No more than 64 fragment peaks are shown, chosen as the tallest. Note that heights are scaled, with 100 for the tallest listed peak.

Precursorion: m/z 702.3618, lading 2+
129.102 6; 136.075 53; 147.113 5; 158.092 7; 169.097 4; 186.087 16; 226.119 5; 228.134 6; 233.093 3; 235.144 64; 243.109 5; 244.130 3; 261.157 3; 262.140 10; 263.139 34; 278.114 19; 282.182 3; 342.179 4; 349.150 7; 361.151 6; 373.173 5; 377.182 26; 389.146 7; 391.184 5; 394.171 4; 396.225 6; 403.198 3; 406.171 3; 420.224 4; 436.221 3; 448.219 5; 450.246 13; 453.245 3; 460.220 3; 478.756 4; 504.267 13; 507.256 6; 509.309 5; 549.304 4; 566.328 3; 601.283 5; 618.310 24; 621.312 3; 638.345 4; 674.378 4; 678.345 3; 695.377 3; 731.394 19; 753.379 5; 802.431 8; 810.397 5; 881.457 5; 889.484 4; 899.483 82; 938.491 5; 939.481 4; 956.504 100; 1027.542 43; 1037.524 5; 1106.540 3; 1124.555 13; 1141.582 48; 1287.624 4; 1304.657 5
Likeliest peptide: VYNAGPALNLEDK
Reliability: secure
Modified residues: none | Formula: C62H98N16O21 | Calculated monoisotopic mass: 1402.7092 Da | Error: -0.1 ppm | Matched intensity: 86% | Cleavages seen: 12 of 12 | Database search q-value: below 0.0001 | Order not shown by the fragments: none
Ion assignments: y1-H2O at 129.102, imm(Y) at 136.075, y1 at 147.113, internal NA-CO at 158.092, internal PA at 169.097, internal NA at 186.087, internal AGP at 226.119, internal LN at 228.134, a2 at 235.144, internal NAG at 243.109, y2-H2O at 244.130, y2 at 262.140, b2 at 263.139, internal YN at 278.114, internal PAL at 282.182, internal YNA at 349.150, y3-H2O at 373.173, b3 at 377.182, y3 at 391.184, internal PALN at 396.225, internal YNAG at 406.171, a4 at 420.224, b4 at 448.219, y8²⁺ at 450.246, y9²⁺ at 478.756, y4 at 504.267, internal PALNL at 509.309, y5-NH3 at 601.283, y5 at 618.310, y6 at 731.394, y7 at 802.431, y8 at 899.483, y9-H2O at 938.491, y9-NH3 at 939.481, y9 at 956.504, y10 at 1027.542, y11 at 1141.582, y12-NH3 at 1287.624, y12 at 1304.657

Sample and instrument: Species of origin: Toxoplasma gondii ME49. The study asks how formin 1 (FRM1) in Toxoplasma gondii is positioned at the parasite apex and regulated during the switch from intracellular replication to motility. Proteins bound to beads, likely co-purifying with FRM1, were identified by mass spectrometry; this revealed a complex with a protein methyltransferase. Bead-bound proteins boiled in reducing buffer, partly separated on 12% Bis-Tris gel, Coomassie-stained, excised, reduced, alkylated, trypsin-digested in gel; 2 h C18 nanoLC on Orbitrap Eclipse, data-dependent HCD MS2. Protein digestion was performed with trypsin. The mass spectrometer was Orbitrap Eclipse.